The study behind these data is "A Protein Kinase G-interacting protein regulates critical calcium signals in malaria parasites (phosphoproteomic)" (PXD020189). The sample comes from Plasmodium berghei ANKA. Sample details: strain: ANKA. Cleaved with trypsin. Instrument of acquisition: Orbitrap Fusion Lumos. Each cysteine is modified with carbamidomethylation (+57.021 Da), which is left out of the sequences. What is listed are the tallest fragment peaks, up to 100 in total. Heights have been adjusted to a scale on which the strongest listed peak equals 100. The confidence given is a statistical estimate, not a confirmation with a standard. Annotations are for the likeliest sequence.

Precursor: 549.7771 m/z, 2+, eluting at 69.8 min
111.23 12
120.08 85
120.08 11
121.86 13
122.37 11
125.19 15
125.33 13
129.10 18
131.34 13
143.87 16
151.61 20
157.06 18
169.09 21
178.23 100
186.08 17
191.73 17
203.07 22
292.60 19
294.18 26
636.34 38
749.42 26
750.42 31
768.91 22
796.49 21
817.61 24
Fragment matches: 294.18 [y2 +FK]; 636.34 [y5 +DNI]; 749.42 [y6 +I]; 203.07 [b2 +SD]; 129.10 [y1-H2O]; 120.08 [immonium F]
Peptide candidates: {"SDFIDNIFK": 0.99}
Elemental formula: C51H75N11O16
Monoisotopic mass: 1097.5393 Da
Error: +0.3 ppm
Explained intensity: 34%
Bond coverage: 4 of 8
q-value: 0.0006
Protein match: protein-serine/threonine phosphatase (PBANKA_1211100, A0A509AN84)
Residues: 1182-1190
Species: Plasmodium berghei